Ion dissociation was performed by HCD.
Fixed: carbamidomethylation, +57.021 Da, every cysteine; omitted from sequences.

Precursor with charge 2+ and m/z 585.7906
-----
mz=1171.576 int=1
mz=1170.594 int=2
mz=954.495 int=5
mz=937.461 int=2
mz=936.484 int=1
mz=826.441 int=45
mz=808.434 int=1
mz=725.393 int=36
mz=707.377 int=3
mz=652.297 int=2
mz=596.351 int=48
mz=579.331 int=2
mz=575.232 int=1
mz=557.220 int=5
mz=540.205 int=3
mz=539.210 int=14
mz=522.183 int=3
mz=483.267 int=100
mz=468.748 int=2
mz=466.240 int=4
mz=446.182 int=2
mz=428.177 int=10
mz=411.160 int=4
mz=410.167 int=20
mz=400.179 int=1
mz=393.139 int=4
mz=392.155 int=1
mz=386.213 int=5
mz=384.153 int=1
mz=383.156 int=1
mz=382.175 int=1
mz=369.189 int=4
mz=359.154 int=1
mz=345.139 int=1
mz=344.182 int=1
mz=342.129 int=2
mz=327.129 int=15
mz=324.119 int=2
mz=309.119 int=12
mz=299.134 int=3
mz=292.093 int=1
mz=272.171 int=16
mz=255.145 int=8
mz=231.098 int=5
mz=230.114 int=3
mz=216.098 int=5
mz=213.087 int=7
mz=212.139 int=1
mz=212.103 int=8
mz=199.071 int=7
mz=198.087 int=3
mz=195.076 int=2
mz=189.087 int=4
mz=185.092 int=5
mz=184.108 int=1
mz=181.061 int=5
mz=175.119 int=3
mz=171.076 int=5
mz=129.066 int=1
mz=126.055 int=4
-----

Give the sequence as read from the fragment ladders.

The neutral mass calculated from the precursor m/z 585.7906 and charge 2+ is 1169.567 Da.

y ladder, read from the C-terminal end, beginning with water plus a proton (19.018):
y1 175.119: +156.101 = R
y2 272.171: +97.052 = P
y3 386.213: +114.042 = N
y4 483.267: +97.054 = P
y5 596.351: +113.084 = L/I
y6 725.393: +129.042 = E
y7 826.441: +101.048 = T
y8 954.495: +128.054 = Q
Last y -> MH+ (whole peptide): 216.08 = a gap that fits D + T, or E + S (order open)

b ladder (N-terminus first), start = proton (1.007):
b(n) 345.139: +344.132 = an unread stretch
b(n) 446.182: +101.043 = T
b(n) 575.232: +129.050 = E

Partial sequence: [216.08]QTELPNPR. Leu and Ile weigh the same, so both are written L.

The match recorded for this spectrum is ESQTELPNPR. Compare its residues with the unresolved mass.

Gap 216.08 -> ES (216.075)
Peptide mass: 1169.568 Da (calculated).

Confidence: 99%
What each peak is:
  175.119 y1
  184.108 internal PN-CO
  189.087 a2
  198.087 internal SQ-H2O
  199.071 b2-H2O
  212.103 internal PN
  213.087 internal TE-H2O
  216.098 internal SQ
  230.114 internal QT
  231.098 internal TE
  255.145 y2-NH3
  272.171 y2
  327.129 b3-H2O
  344.182 internal TEL
  345.139 b3
  359.154 internal QTE
  369.189 y3-NH3
  386.213 y3
  428.177 b4-H2O
  446.182 b4
  466.240 y4-NH3
  468.748 y8-H2O(2+)
  483.267 y4
  557.220 b5-H2O
  575.232 b5
  579.331 y5-NH3
  596.351 y5
  707.377 y6-H2O
  725.393 y6
  808.434 y7-H2O
  826.441 y7
  936.484 y8-H2O
  937.461 y8-NH3
  954.495 y8